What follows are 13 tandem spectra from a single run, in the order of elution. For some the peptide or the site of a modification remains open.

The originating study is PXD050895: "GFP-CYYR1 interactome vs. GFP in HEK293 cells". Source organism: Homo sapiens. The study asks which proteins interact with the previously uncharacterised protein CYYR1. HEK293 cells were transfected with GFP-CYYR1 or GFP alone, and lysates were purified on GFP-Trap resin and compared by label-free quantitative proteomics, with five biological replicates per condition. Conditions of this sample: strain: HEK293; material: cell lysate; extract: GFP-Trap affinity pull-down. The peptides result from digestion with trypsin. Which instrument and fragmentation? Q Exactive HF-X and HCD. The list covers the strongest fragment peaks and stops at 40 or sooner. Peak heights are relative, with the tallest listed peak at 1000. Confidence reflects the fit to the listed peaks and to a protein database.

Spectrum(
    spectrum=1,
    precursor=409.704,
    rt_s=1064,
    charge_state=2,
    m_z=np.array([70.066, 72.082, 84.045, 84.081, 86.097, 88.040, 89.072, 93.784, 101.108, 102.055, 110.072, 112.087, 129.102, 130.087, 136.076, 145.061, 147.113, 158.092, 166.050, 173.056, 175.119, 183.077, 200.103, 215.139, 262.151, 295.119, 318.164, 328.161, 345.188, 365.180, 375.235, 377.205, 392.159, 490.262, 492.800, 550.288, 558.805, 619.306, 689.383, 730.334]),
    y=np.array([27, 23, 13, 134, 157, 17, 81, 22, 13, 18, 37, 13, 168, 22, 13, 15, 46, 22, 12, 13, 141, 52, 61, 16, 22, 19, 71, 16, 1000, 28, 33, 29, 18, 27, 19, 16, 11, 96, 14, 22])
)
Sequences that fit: {"AQEDISR": "high, 99%"}
PTMs: none | Intensity explained: 28% | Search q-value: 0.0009
Ions assigned: E-18 immonium (84.045); L/I immonium (86.097); D immonium (88.040); E immonium (102.055); R-17 immonium (112.087); y1-17 (158.092); y1 (175.119); b2-17 (183.077); b2 (200.103); y2 (262.151); y6-18^2+ (365.180); y3 (375.235); y4 (490.262); y5 (619.306); y6-17 (730.334)

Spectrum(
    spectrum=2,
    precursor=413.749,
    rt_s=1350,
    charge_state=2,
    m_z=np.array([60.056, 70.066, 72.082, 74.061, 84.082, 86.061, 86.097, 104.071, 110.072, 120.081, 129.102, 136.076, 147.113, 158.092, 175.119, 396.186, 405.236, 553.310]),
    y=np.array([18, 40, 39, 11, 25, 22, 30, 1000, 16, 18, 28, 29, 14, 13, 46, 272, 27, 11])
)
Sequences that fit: {"RELPGVR": "fairly high, 90%"}
PTMs: none | Intensity explained: 12% | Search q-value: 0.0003 | Protein match: Opioid growth factor receptor (OGFR, Q9NZT2) | Position in protein: 244-250
Ions assigned: P immonium (70.066); V immonium (72.082); L/I immonium (86.097); y1-17 (158.092); y1 (175.119); prec-17^2+ (405.236); b5 (553.310)

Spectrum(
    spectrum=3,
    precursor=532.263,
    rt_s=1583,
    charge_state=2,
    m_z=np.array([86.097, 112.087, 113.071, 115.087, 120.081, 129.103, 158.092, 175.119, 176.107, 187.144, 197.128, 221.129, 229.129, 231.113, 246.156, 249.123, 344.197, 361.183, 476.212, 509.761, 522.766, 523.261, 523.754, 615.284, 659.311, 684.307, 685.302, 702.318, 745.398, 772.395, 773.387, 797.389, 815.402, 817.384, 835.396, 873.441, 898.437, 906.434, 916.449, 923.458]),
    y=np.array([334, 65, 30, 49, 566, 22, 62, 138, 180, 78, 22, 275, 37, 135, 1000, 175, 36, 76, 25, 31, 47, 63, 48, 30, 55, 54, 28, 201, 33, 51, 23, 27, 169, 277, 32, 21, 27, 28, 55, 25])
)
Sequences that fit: {"TFLSNYYR": "fairly high, 90%", "FTLSNYYR": "very low, 5%"}
PTMs: none | Intensity explained: 52% | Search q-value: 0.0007 | Protein match: Bifunctional heparan sulfate N-deacetylase/N-sulfotransferase 4 (NDST4, Q9H3R1) | Position in protein: 836-843
Ions assigned under the best match: L/I immonium (86.097); R-17 immonium (112.087); F immonium (120.081); y1-17 (158.092); y1 (175.119); a2 (221.129); b2-18 (231.113); b2 (249.123); b3-18 (344.197); prec-18^2+ (523.261); prec-17^2+ (523.754); y4 (615.284); y5-18 (684.307); y5-17 (685.302); y5 (702.318); y6-18 (797.389); y6 (815.402)

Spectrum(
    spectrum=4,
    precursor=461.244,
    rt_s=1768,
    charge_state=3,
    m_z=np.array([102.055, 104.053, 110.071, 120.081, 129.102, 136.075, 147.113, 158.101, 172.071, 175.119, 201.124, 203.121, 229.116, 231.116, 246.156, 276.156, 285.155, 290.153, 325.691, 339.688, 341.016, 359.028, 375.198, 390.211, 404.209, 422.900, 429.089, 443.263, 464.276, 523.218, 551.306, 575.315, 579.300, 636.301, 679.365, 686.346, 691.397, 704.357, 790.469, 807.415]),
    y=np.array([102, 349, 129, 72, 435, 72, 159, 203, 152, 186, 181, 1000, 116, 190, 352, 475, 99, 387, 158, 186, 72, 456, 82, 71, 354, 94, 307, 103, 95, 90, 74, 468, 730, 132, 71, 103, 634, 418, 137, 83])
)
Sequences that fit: {"DLRGHVELSEAR": "high, 99%"}
PTMs: none | Intensity explained: 43% | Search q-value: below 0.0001 | Protein match: Zinc finger CCCH-type antiviral protein 1-like (ZC3HAV1L, Q96H79) | Position in protein: 25-36
Ions assigned: E immonium (102.055); H immonium (110.071); y1 (175.119); a2 (201.124); b2 (229.116); y2 (246.156); b5^2+ (290.153); b6^2+ (339.688); y3 (375.198); b7^2+ (404.209); y11^3+ (422.900); int. LRGH (464.276); a5 (551.306); y5 (575.315); b5 (579.300); y6-18 (686.346); y6 (704.357); b7 (807.415)

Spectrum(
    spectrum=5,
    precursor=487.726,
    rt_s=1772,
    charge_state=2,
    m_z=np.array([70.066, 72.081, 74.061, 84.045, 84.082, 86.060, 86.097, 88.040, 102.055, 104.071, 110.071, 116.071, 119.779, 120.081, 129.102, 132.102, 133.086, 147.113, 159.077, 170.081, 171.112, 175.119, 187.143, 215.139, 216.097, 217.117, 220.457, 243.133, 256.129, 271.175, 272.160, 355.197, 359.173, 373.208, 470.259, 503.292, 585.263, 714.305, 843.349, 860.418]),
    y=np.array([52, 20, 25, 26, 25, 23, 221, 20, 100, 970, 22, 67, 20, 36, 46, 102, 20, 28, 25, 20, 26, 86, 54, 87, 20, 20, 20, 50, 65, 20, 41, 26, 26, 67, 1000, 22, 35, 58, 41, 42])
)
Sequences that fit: {"SRDPEEEL": "high, 99%"}
PTMs: none | Intensity explained: 19% | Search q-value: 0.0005 | Protein match: DNA repair protein RAD51 homolog 3 (RAD51C, O43502) | Position in protein: 369-376
Ions assigned: P immonium (70.066); E-18 immonium (84.045); L/I immonium (86.097); D immonium (88.040); E immonium (102.055); y1 (132.102); y2-18 (243.133); b5 (585.263); b6 (714.305); b7 (843.349)

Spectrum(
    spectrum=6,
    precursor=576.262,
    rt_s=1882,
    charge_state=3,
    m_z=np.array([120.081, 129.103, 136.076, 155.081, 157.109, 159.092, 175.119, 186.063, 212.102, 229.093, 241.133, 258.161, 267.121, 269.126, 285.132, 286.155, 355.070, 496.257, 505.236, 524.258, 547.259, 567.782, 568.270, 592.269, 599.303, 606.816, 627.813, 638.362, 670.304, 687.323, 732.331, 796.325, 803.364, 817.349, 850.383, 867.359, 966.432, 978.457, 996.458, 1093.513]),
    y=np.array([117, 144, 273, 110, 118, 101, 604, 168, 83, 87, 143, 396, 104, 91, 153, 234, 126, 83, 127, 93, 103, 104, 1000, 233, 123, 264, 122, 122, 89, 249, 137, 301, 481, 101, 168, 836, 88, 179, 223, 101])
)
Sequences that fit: {"NNEDGPGLIM[+15.9949]EEQHK": "fairly high, 90%"}
PTMs: oxidation on M10 | Intensity explained: 8% | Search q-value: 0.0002
Ions assigned: y1-18 (129.103); b2 (229.093); y10^2+ (599.303); y11^2+ (627.813); y5 (670.304); y6 (817.349)
Further peaks fit a co-eluting peptide: RGFYYYQR, charge 2, m/z 576.78; its peaks: y1 (175.119); b4 (524.258); b5 (687.323); b6 (850.383); y7 (996.458)

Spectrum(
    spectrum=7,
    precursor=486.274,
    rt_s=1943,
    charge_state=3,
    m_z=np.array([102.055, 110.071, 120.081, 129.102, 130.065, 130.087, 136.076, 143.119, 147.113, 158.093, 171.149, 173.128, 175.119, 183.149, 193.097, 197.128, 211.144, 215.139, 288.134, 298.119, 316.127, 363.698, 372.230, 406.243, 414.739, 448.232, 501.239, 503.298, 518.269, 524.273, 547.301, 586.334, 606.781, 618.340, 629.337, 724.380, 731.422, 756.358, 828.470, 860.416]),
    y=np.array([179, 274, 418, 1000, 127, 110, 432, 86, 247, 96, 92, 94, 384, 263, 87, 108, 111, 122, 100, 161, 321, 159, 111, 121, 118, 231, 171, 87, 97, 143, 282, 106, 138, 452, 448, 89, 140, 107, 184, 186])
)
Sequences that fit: {"GRSEAKPLAVCLGR": "high, 99%"}
PTMs: none | Intensity explained: 35% | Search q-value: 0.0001 | Protein match: Threonylcarbamoyl-AMP synthase (YRDC, Q86U90) | Position in protein: 111-124
Ions assigned: E immonium (102.055); y1-17 (158.093); y1 (175.119); b7^2+ (363.698); y8^2+ (414.739); y4 (448.232); b5 (501.239); y5 (547.301); y6 (618.340); b6 (629.337); y7 (731.422); y8 (828.470)

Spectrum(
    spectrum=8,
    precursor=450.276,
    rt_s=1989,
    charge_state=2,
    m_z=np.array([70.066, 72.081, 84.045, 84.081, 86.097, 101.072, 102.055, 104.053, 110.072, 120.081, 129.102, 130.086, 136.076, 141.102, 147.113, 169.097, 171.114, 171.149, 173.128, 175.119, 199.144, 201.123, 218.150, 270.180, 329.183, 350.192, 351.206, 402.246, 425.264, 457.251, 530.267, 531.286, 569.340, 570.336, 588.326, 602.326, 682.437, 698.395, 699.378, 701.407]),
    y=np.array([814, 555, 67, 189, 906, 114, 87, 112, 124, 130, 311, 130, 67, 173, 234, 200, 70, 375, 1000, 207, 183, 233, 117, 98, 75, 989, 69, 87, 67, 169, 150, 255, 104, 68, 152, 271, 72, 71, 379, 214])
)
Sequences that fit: {"VVIYHLR": "fairly high, 95%"}
PTMs: none | Intensity explained: 30% | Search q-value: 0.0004 | Protein match: Nuclear receptor 2C2-associated protein (NR2C2AP, Q86WQ0) | Position in protein: 127-133
Ions assigned: V immonium (72.081); L/I immonium (86.097); H immonium (110.072); Y immonium (136.076); a2 (171.149); y1 (175.119); b2 (199.144); y5^2+ (351.206); y3 (425.264); y4 (588.326); y5 (701.407)

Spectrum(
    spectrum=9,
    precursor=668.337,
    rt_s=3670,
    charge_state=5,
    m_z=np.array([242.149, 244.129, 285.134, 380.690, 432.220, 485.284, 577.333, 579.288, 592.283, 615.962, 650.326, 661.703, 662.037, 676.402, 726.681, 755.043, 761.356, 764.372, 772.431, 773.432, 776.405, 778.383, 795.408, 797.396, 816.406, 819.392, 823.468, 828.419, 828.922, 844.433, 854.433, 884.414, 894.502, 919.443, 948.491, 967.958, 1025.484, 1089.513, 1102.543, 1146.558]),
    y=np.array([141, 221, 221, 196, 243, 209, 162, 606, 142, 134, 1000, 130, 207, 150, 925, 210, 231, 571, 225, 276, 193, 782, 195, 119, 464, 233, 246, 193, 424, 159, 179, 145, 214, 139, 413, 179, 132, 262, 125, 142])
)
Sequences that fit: {"KDPQGLGLHFYKHGEPEEDIVGLQAFQER": "fairly high, 90%"}
PTMs: none | Intensity explained: 59% | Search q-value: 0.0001 | Protein match: Nuclear pore complex protein Nup155 (NUP155, O75694) | Position in protein: 940-968
Ions assigned: int. LQ (242.149); b2 (244.129); int. HF (285.134); y6-18^2+ (380.690); y3 (432.220); y4 (579.288); y5 (650.326); b19^3+ (726.681); y6-17 (761.356); b20^3+ (764.372); y6 (778.383); b21^3+ (797.396); b22^3+ (816.406); b15^2+ (854.433); y8 (948.491); b19^2+ (1089.513)

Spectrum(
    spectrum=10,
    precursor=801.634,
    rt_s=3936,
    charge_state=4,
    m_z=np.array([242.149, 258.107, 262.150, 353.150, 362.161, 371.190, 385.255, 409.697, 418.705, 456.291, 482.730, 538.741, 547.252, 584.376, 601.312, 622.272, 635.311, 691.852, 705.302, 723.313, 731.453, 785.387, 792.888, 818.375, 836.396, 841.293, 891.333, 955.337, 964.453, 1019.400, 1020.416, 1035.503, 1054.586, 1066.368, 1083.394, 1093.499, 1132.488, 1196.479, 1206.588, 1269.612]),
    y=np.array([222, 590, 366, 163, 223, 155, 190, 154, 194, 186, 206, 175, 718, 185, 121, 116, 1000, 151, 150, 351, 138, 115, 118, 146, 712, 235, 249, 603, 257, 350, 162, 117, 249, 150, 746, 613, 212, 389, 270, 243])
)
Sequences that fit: {"KASALLFSSDEEDQWNIPASQTHLASDSR": "low, 60%"}
Ions assigned: y2 (262.150); b6 (584.376); y12^2+ (635.311); y13^2+ (691.852); y7 (785.387); y12 (1269.612)

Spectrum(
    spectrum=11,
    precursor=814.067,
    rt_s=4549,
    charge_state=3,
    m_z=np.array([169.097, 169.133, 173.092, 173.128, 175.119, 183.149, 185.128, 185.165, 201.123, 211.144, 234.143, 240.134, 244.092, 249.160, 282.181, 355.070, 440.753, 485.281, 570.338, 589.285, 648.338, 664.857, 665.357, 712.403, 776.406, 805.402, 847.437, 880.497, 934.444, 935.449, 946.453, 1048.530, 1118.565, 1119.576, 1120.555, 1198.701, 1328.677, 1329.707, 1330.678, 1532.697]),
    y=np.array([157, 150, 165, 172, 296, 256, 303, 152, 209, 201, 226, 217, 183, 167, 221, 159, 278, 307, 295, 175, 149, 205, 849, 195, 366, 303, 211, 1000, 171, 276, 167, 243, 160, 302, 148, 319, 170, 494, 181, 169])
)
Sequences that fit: {"GTYDFRPFPACSFAPAAAPQAVR": "low, 60%"}
Ions assigned: y1 (175.119); y9^2+ (440.753); y5 (570.338); y7 (712.403); y9 (880.497)

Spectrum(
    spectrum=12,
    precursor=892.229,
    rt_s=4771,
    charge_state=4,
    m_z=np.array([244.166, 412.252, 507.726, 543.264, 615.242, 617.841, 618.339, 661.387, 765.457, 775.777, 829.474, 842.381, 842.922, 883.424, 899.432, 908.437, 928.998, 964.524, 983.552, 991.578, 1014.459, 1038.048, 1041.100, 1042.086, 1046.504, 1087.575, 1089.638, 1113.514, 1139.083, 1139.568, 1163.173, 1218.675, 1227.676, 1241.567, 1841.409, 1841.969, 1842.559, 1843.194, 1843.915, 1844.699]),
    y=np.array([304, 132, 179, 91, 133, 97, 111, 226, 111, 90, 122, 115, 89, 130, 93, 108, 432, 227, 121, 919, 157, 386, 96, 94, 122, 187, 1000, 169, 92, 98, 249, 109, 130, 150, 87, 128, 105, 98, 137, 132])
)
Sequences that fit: {"EAAKPSPAM[+15.9949]DVQFPVPNLEVLPRPPVVASTPAPK": "fairly high, 90%"}
PTMs: oxidation on M9 | Intensity explained: 55% | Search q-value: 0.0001 | Protein match: Katanin p80 WD40 repeat-containing subunit B1 (KATNB1, Q9BVA0) | Position in protein: 416-449
Ions assigned: y2 (244.166); y4 (412.252); b10^2+ (507.726); int. PSPAM[+15.9949]D (615.242); y19^3+ (661.387); y22^3+ (775.777); y16^2+ (829.474); b9 (899.432); y19^2+ (991.578); b10 (1014.459); y20^2+ (1041.100); y21^2+ (1089.638); b11 (1113.514); y22^2+ (1163.173); y23-17^2+ (1218.675); b12 (1241.567)

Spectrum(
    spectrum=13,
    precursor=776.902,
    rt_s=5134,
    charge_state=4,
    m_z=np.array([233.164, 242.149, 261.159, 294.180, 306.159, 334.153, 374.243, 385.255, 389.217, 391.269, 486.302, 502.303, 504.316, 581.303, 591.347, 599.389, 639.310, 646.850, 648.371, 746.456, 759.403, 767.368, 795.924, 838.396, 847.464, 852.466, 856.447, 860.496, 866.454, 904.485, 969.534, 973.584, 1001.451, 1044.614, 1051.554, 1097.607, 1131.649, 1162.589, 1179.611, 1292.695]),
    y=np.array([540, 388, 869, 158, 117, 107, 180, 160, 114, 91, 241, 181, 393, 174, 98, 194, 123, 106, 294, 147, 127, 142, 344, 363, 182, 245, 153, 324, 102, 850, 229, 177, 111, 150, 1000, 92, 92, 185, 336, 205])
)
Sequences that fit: {"KVTEDALIRTVSYNILADTYAQTEFSR": "fairly high, 90%"}
PTMs: none | Intensity explained: 18% | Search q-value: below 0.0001 | Protein match: 2',5'-phosphodiesterase 12 (PDE12, Q6L8Q7) | Position in protein: 288-314
Ions assigned: y5 (639.310); b12-18^2+ (648.371); y6 (767.368); b14^2+ (795.924); y7 (838.396); b15^2+ (852.466); b23^3+ (856.447); y8 (1001.451)
Further peaks fit a co-eluting peptide: IGTADRELIQTSALNFLTPLR, charge 3, m/z 777.10; its peaks: y3 (385.255); y4 (486.302); y5 (599.389); y6 (746.456); y7 (860.496); b9 (969.534); y8 (973.584); y9 (1044.614); y10 (1131.649)